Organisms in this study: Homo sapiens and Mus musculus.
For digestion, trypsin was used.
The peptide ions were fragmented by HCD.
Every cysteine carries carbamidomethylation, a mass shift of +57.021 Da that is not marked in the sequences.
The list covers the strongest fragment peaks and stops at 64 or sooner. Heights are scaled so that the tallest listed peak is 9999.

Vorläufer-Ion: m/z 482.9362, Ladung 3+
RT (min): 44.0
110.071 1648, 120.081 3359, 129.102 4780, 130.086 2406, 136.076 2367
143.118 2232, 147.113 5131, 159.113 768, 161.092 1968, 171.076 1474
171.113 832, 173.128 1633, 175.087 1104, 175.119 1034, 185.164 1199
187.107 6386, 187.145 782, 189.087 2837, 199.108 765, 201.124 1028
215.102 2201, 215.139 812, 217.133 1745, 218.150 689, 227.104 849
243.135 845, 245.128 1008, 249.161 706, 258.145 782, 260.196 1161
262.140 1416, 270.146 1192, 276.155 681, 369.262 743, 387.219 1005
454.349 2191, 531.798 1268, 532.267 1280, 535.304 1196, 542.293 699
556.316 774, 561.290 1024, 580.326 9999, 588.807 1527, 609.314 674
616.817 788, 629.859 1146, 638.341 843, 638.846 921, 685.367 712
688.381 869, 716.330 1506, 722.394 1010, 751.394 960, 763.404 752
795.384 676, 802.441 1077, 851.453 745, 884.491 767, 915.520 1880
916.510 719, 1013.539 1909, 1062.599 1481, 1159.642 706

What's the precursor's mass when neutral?
1445.787 Da. Working: subtract the proton mass 1.00728 from the m/z, then multiply by 3.

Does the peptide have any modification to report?
No, there is none to report.

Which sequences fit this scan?
TSVPFLGREALEK, secure

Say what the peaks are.
y10++ (580.326), y1 (147.113), y1-H2O (129.102), F immonium (120.081), b2 (189.087), y1-NH3 (130.086), a2 (161.092), y8 (915.520), y9 (1062.599), b2-H2O (171.076), y9++ (531.798), b3-H2O (270.146), y11++ (629.859), y7 (802.441), y10+++ (387.219), y2-H2O (258.145), y10 (1159.642), y2 (276.155)